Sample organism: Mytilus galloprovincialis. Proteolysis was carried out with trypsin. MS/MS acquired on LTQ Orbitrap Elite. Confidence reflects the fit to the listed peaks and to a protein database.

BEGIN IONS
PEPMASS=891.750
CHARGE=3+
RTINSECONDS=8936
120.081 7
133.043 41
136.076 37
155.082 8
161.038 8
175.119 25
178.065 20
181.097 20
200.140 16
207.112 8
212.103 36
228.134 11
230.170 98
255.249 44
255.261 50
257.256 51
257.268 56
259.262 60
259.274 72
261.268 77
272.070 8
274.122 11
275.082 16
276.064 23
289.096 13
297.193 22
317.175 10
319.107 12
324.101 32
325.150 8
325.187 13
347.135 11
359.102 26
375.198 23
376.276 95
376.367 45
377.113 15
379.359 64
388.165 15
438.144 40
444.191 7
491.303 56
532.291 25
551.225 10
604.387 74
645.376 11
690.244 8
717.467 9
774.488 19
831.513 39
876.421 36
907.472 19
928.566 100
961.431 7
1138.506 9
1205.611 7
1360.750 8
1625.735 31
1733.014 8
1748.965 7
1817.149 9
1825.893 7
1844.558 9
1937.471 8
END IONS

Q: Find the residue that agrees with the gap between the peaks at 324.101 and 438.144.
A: The match is asparagine (N): gap 114.043, residue mass 114.043.

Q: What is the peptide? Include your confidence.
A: YC[+57.0215]NLC[+57.0215]SAVC[+57.0215]DTIC[+57.0215]QPGGILDK[+229.1629], probability 99%

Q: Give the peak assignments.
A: 133.043 imm(C(cam)), 136.076 imm(Y), 212.103 int(PGG), 228.134 int(GGI), 230.170 tag ion, 319.107 int(C[+57.0215]SA), 324.101 b2, 325.187 int(PGGI), 359.102 int(C[+57.0215]DT-H2O), 376.276 y1, 377.113 int(C[+57.0215]DT), 388.165 int(C[+57.0215]NL), 438.144 b3, 491.303 y2, 551.225 b4, 604.387 y3, 717.467 y4, 774.488 y5, 831.513 y6, 928.566 y7

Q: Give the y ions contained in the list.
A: y1, y2, y3, y4, y5, y6 and y7.

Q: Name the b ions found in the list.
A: b2, b3 and b4.

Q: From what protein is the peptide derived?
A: Sarcoplasmic reticulum histidine-rich calcium-binding protein (MGAL_10B062882, A0A8B6BNY1), residues 106 to 126.

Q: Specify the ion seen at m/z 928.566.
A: m/z 928.566 is identified as y7, representing the last 7 residues (PGGILDK), charge 1+.